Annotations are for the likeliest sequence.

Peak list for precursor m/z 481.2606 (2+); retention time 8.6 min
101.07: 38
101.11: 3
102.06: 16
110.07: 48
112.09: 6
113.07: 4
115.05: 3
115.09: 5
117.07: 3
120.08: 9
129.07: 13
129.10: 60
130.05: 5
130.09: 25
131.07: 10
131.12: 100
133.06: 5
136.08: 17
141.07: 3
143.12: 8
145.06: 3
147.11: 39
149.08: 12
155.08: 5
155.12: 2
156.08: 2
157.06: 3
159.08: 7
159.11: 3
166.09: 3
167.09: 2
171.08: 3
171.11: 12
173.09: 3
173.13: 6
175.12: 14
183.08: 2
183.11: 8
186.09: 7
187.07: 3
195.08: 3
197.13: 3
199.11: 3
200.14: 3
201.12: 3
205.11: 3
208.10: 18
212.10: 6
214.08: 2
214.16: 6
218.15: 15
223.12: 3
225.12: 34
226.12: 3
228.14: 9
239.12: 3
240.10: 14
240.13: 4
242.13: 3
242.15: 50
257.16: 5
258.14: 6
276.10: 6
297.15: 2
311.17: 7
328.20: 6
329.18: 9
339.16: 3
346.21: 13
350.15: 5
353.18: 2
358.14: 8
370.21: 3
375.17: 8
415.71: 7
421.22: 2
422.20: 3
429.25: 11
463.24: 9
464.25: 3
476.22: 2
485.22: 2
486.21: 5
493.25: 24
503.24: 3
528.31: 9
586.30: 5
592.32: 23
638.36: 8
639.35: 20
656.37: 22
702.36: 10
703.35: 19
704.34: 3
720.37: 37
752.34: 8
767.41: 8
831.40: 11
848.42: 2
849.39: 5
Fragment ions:
  147.11 y1
  218.15 y2
  346.21 y3
  493.25 y4
  592.32 y5
  720.37 y6
  242.15 b2
  370.21 b3
  129.10 y1-18
  130.09 y1-17
  200.14 y2-18
  201.12 y2-17
  328.20 y3-18
  329.18 y3-17
  429.25 y4-64
  476.22 y4-17
  528.31 y5-64
  656.37 y6-64
  703.35 y6-17
  831.40 y7-17
  225.12 b2-17
  353.18 b3-17
  214.16 a2
  375.17 internal-QVM(ox)
  101.07 immonium Q
  101.11 immonium K
Match: LQQVM(ox)QAK
Match probability: 0.99
Chemical formula: C40H72N12O13S; Calculated monoisotopic mass: 960.5063 Da; Mass error: +0.4 ppm; Cleavages seen: 6 of 7; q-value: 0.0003; Taxon: Homo sapiens; Measured neutral mass: 960.507 Da; Order taken from the database: L1-Q2

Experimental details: Derived from Homo sapiens. Recorded for this sample: strain: HEK293T; material: cell lysate; genotype: transient expression of GFP-TLNRD1; treatment: GFP-TLNRD1 bait; medium: DMEM with 10% fetal bovine serum; extract: GFP-Trap pulldown. The proteins underwent trypsin digestion. Instrument used: Orbitrap Fusion Lumos. Fragmentation used: HCD.